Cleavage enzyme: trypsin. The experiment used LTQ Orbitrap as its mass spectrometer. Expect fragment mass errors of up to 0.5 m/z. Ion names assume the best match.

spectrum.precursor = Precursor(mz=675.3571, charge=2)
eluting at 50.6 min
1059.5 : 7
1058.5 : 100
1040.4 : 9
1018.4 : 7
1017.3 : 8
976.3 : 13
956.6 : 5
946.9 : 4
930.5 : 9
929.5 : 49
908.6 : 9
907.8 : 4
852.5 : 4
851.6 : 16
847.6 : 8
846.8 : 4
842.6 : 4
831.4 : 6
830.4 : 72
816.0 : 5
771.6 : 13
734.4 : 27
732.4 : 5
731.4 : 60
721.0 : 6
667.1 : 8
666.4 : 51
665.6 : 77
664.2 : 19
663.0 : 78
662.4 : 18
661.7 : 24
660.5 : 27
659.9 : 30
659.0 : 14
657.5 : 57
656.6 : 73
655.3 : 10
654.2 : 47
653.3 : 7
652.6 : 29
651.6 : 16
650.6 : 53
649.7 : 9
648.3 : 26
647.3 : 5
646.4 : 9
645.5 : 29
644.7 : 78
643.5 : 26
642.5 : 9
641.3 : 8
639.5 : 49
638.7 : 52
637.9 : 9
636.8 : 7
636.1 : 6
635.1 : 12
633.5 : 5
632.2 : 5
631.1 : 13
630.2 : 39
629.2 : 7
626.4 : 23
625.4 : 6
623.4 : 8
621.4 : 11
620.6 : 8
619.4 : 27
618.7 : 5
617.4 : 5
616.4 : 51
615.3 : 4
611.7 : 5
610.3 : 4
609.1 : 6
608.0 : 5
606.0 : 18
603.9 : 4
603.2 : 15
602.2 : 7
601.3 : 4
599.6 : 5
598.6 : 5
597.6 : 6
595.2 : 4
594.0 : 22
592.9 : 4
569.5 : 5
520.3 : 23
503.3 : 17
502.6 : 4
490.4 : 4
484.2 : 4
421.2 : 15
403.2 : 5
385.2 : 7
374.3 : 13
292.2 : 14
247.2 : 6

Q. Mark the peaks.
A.
374.3	y3 +AQR
616.4	y5 +IE
731.4	y6 +D
830.4	y7 +V
929.5	y8 +V
1058.5	y9 +E
594.0	y10^2 +K
292.2	b2 +YK
421.2	b3 +E
520.3	b4 +V
619.4	b5 +V
734.4	b6 +D
847.6	b7 +I
976.3	b8 +E
403.2	b3-H2O
601.3	b5-H2O
602.2	b5-NH3
503.3	y4 or b4-NH3
617.4	y5+i
620.6	b5+i
732.4	y6+i
831.4	y7+i
930.5	y8+i
1059.5	y9+i

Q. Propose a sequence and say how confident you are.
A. YKEVVDIEAQR
Confidence: secure

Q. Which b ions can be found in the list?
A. b2, b3, b4, b5, b6, b7 and b8.

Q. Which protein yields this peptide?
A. Cell cycle serine/threonine-protein kinase CDC5/MSD2 (CDC5, P32562), residues 427 to 437.

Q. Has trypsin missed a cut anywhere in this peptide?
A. Missed cleavage count: 1; located after K2.